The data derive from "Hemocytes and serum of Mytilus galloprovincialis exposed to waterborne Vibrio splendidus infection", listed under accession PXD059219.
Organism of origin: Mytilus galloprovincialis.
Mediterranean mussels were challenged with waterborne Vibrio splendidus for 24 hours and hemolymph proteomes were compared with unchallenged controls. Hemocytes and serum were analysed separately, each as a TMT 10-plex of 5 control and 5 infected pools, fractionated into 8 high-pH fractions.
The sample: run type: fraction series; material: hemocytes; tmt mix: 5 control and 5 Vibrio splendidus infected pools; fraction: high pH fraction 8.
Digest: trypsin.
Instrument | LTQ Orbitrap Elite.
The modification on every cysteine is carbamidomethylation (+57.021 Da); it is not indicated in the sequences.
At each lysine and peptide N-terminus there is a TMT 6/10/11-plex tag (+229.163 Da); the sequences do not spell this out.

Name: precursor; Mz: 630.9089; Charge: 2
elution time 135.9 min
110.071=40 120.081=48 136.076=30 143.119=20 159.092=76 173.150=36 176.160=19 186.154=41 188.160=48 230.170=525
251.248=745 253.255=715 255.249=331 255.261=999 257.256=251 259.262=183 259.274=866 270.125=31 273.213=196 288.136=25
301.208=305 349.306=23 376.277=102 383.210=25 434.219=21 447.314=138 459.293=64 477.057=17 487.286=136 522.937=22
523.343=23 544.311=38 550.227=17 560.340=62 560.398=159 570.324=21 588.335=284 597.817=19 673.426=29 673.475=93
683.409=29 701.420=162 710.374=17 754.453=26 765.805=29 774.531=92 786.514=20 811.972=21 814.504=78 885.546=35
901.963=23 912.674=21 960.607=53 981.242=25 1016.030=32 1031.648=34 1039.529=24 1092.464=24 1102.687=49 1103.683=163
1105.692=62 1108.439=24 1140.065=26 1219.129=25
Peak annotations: y1 376.277, y2 447.314, y3 560.398, y5 774.531, y6 960.607, b1 301.208, b2 487.286, b3 588.335, b4 701.420, b5 814.504, b6 885.546, b3-H2O 570.324, b4-H2O 683.409, a1 273.213, a2 459.293, a3 560.340, a4 673.426, a5 786.514, imm W 159.092, intact tag 230.170
Leading candidate: AWTLLAK - 99%
Mods: only the fixed ones
Calculated mass: 1259.8007 Da
Cleavages seen: 6 of 6
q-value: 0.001
Source protein: DUF547 domain-containing protein (MGAL_10B021965, A0A8B6DNY9)
Position in protein: 234-240
Neutral mass: 1259.803 Da
Stretches of unproven order: none